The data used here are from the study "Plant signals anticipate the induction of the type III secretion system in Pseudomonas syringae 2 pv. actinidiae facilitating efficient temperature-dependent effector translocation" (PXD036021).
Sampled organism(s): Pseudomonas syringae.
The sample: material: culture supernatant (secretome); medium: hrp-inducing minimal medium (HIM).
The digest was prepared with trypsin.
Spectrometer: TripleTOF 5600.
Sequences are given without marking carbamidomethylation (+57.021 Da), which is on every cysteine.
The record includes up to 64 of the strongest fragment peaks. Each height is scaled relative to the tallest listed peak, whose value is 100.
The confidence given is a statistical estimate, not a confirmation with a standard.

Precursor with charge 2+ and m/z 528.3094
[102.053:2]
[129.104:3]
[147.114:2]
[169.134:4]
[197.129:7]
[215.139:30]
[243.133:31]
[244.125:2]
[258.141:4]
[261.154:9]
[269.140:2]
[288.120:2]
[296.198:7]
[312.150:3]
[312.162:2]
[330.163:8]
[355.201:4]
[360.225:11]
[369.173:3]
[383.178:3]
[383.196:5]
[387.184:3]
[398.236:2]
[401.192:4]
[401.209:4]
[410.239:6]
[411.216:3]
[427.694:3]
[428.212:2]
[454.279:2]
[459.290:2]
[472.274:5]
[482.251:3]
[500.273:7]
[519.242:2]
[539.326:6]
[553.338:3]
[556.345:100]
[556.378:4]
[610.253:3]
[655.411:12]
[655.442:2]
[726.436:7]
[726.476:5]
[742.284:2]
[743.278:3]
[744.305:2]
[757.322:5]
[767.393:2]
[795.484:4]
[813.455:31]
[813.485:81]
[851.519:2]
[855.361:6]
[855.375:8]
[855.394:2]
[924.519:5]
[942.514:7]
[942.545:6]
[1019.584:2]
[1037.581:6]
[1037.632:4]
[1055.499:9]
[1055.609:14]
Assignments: y1 147.114, y2 261.154, y3 360.225, y4 459.290, y5 556.345, y6 655.411, y8 813.485, y9 942.514, b2 243.133, b3 330.163, b4 401.209, b5 500.273, y2-NH3 244.125, y5-NH3 539.326, y8-H2O 795.484, y8-H2O 2+ 398.236, y9-H2O 924.519, b3-H2O 312.150, b4-H2O 383.196, b5-H2O 482.251, a2 215.139, a5 472.274, precursor 1055.609, internal VP-CO 169.134, internal VP 197.129, internal ESA 288.120, internal VPV 296.198, internal ESAV 387.184, internal PVVN 410.239
Ranked matches:
1. LESAVPVVNK: firm
PTMs: none | Calculated monoisotopic mass: 1054.6023 Da | Precursor error: +1.9 ppm | Backbone bonds with an ion: 9 of 9 | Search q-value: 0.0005 | Precursor neutral mass: 1054.604 Da